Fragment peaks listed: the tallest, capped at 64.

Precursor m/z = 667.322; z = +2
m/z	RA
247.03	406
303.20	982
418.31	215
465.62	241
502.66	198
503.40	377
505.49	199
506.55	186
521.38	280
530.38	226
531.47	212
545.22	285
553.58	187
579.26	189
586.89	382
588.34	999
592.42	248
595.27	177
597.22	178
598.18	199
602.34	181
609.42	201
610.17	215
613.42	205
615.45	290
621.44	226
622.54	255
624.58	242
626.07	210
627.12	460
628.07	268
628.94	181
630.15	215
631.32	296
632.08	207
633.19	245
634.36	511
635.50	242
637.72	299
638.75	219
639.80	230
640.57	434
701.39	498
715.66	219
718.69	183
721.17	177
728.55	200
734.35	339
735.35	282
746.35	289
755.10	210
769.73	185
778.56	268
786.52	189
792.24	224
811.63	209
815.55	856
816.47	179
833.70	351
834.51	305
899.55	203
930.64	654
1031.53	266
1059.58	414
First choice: no peptide assigned
Neutral mass: 1332.629 Da

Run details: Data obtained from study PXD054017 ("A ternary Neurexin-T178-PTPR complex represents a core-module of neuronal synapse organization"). Species in the dataset: Mus musculus and Rattus norvegicus. Experimental condition: material: brain membrane fraction; treatment: affinity purification with anti-NRX3; method: Orbitrap Elite, CID top10. Digestion enzyme: trypsin. Expect fragment mass errors of up to 0.5 m/z.